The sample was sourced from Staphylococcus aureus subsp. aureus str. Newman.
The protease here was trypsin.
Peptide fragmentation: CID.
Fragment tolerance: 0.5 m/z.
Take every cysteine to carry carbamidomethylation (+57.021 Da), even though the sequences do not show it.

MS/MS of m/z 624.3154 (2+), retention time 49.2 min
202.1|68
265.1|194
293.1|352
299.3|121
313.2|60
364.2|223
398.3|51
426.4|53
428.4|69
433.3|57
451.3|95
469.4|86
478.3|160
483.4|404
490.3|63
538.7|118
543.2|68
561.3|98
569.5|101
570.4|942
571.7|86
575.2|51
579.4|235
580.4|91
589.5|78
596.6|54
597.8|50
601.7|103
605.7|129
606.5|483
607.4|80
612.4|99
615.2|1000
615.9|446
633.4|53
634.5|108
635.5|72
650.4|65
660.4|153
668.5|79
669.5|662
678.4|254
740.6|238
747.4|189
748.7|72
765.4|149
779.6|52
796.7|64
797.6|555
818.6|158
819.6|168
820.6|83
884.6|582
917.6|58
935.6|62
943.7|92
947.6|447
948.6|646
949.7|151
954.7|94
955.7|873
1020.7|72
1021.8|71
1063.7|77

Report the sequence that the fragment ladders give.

From precursor m/z 624.3154 and charge 2+, the neutral mass comes to 1246.616 Da.

The y series goes from the C-terminus, and its starting value is water plus a proton (19.018):
y2 313.2: +294.2 = tentatively F + F, or F + M(+15.99), or M + Y, or M(+15.99) + M(+15.99), order unknown
y3 426.4: +113.2 = L/I
y4 483.4: +57.0 = G
y5 570.4: +87.0 = S
y6 669.5: +99.1 = V
y7 740.6: +71.1 = A
y8 797.6: +57.0 = G
y9 884.6: +87.0 = S
y10 955.7: +71.1 = A
Whole peptide (MH+) minus the last y ion: 291.9 = tentatively E + Y, order unknown

b ions: N-terminus first, starting mass one proton (1.007):
b2 293.1: +292.1 = tentatively E + Y, order unknown
b3 364.2: +71.1 = A
b4 451.3: +87.1 = S
b? 579.4: +128.1 = tentatively K/Q, or A + G, order unknown
b? 678.4: +99.0 = V
b? 765.4: +87.0 = S
b? 935.6: +170.2 = tentatively A + V, or G + L/I, order unknown
b? 1063.7: +128.1 = K/Q
Remainder from the last b ion to MH+ minus water: 165.9 = unidentified residues

From these steps alone: <gap 292.1>ASGAVSGL(K/Q)<gap 165.9>. L is written for L/I.

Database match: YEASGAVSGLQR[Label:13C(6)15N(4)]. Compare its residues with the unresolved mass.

292.1 Da is YE, whose residues add up to 292.106.
165.9 Da is R[Label:13C(6)15N(4)], whose residues add up to 166.109.
The peptide's calculated mass is 1246.618 Da.

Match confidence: 99%
Matched peaks:
- y2, 313.2
- y3, 426.4
- y4, 483.4
- y5, 570.4
- y6, 669.5
- y7, 740.6
- y8, 797.6
- y9, 884.6
- y10, 955.7
- y10++, 478.3
- b2, 293.1
- b3, 364.2
- b4, 451.3
- b6, 579.4
- b7, 678.4
- b8, 765.4
- b10, 935.6
- b11, 1063.7
- y8-H2O, 779.6
- y10-H2O++, 469.4
- b4-H2O, 433.3
- b5-H2O, 490.3
- b6-H2O, 561.3
- b7-H2O, 660.4
- b8-H2O, 747.4
- b10-H2O, 917.6
- a2, 265.1
- a7, 650.4
- p-H2O++, 615.2
- b6 isotope, 580.4